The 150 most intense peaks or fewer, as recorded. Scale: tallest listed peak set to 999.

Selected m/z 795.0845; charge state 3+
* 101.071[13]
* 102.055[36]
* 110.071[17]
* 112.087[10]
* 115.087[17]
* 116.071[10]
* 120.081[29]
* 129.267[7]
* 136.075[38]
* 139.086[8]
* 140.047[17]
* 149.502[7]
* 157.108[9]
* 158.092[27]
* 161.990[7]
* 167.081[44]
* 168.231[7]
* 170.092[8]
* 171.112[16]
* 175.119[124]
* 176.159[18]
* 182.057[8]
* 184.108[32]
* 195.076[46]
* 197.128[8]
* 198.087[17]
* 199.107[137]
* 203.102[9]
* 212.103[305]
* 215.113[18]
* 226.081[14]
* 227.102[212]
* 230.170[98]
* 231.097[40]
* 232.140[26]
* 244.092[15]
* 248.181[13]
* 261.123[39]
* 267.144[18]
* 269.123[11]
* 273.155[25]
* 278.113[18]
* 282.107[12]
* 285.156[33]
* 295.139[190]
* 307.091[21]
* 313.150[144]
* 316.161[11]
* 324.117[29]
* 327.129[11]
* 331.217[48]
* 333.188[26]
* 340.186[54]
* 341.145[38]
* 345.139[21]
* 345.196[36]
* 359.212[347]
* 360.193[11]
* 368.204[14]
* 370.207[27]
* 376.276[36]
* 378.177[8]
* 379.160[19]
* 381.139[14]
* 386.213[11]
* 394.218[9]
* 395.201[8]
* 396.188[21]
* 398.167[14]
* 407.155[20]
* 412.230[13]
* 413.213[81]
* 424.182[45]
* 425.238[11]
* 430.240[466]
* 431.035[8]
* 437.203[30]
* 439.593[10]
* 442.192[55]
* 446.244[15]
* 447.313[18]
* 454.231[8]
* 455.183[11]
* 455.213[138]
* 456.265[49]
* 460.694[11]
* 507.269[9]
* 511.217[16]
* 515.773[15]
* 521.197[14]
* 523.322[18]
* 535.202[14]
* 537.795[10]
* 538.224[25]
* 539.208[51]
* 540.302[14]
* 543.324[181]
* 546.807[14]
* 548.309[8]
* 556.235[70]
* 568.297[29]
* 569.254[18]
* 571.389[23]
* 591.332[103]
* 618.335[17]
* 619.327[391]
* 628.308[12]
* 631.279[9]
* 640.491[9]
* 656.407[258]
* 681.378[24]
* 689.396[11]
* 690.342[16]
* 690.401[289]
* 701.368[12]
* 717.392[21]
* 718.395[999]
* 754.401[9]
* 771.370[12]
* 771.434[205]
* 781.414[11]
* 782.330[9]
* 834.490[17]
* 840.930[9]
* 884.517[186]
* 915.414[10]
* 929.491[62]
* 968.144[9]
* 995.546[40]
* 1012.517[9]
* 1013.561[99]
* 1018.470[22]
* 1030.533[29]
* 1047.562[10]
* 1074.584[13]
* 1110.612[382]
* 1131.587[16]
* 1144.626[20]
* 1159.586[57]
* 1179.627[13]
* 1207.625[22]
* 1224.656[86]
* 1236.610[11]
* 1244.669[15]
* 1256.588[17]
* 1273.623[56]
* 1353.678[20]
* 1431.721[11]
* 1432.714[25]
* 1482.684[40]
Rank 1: [TMT6plex]-EPYVPNTENPELDILPTGR
P(correct): 99%
Close rivals: none found
Modifications: a TMT 6/10/11-plex tag on the N-terminus; Formula: C103[13C]4H168N25[15N]O35; Monoisotopic mass: 2382.2270 Da; Mass error: +2.0 ppm; Cleavages seen: 17 of 18; Protein match: deoxyhypusine synthase (NEMVEDRAFT_v1g172583, A7SNR4); Species: Nematostella vectensis; Observed mass: 2382.232 Da
Labelled peaks: 102.055 = imm E | 112.087 = imm R-17 | 136.075 = imm Y | 157.108 = y1-18 | 158.092 = y1-17 | 171.112 = int. PT-28 | 175.119 = y1 | 184.108 = int. PN-28 | 197.128 = int. VP | 199.107 = int. PT | 203.102 = int. TE-28 | 212.103 = int. PN | 215.113 = y2-17 | 226.081 = int. EN-18 | 227.102 = int. PE | 230.170 = cleaved tag | 231.097 = int. TE | 232.140 = y2 | 244.092 = int. EN | 261.123 = int. PY | 295.139 = int. PNT-18 | 313.150 = int. PNT | 316.161 = y3-17 | 327.129 = int. NTE-18 | 331.217 = a1 | 333.188 = y3 | 340.186 = int. PEL | 341.145 = int. ENP | 345.139 = int. NTE | 359.212 = b1 | 360.193 = int. PYV | 412.230 = y4-18 | 413.213 = y4-17 | 430.240 = y4 | 442.192 = int. PNTE | 454.231 = int. NPEL | 455.213 = int. PELD | 456.265 = b2 | 543.324 = y5 | 546.807 = y10-18(2+) | 556.235 = int. PNTEN | 568.297 = int. PELDI | 591.332 = a3 | 619.327 = b3 | 656.407 = y6 | 681.378 = int. PELDIL | 690.401 = a4 | 718.395 = b4 | 754.401 = y7-17 | 771.434 = y7 | 884.517 = y8 | 929.491 = b6 | 995.546 = y9-18 | 1013.561 = y9 | 1030.533 = b7 | 1110.612 = y10 | 1131.587 = a8 | 1159.586 = b8 | 1207.625 = y11-17 | 1224.656 = y11 | 1256.588 = b9-17 | 1273.623 = b9 | 1482.684 = b11-17

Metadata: Biological source: Nematostella vectensis. The peptides result from digestion with trypsin. Acquired on Q Exactive.